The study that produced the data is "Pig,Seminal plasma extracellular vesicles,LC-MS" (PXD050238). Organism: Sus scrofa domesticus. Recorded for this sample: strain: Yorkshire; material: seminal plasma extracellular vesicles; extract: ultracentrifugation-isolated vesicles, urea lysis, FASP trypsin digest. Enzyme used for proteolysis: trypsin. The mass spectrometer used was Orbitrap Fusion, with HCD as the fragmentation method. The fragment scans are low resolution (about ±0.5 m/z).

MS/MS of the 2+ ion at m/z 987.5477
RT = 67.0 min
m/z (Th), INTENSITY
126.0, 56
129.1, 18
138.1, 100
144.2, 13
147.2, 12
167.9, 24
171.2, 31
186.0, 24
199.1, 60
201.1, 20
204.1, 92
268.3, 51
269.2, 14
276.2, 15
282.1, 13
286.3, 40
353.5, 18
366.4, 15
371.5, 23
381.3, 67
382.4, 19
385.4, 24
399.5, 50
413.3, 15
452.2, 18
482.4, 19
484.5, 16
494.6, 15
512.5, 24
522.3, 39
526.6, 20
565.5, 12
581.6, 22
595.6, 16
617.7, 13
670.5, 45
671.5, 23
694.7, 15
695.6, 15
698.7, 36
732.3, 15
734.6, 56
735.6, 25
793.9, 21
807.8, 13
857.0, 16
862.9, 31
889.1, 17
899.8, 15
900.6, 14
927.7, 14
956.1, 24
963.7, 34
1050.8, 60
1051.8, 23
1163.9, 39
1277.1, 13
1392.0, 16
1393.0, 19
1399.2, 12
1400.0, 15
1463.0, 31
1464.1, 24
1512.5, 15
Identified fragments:
147.2 y1
171.2 a2
199.1 b2
268.3 b3-H2O
276.2 y2
286.3 b3
371.5 a4
399.5 b4
484.5 a5
494.6 b5-H2O
512.5 b5
522.3 y4
565.5 b6-H2O
670.5 a7
698.7 b7
732.3 y13++
734.6 y6
735.6 y6 iso1
793.9 b8-H2O
862.9 y7
963.7 y8
1050.8 y9
1051.8 y9 iso1
1163.9 y10
1277.1 y11
1392.0 y12
1463.0 y13
1464.1 y13 iso1
ID: VVSIIADLLSTKPDM[Oxidation]VEK
Conf.: 0.99
Formula: C87H152N20O29S; Mass error: +2.7 ppm; Bonds covered: 14 of 17; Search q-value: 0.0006; Protein: Unconventional myosin-Id (MYO1D, A0A0B8RTG1); Organism: Sus scrofa; Neutral mass: 1973.081 Da; Order not fixed by the main ion series: P13-D14, M15-V16